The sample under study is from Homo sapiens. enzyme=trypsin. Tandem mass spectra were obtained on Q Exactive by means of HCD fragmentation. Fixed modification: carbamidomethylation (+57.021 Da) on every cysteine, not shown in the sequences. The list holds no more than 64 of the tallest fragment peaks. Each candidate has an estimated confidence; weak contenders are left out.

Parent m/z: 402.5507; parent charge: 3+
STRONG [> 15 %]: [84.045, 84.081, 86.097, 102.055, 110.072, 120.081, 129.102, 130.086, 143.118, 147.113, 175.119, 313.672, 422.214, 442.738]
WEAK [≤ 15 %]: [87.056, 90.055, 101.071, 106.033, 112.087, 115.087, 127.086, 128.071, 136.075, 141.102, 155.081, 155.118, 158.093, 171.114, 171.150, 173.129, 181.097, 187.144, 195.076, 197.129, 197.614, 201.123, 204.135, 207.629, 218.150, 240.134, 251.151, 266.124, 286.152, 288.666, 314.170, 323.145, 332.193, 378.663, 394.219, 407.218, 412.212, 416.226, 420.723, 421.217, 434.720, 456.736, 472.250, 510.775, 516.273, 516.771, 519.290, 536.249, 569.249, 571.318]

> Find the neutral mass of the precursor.
1204.630 Da, the result of (m/z minus 1.00728) times 3.

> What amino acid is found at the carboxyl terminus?
K = lysine.

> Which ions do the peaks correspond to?
y1+ +K at 147.113, b5++ at 313.672, b7++ +NT at 421.217, b8++ +A at 456.736, y1-H2O+ at 129.102, y1-NH3+ at 130.086, b7-H2O++ at 412.212, imm(K-NH3) at 84.081, imm(N) at 87.056, imm(R-NH3) at 112.087, imm(F) at 120.081

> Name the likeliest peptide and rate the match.
#1 TRRPDNTAFK, 0.99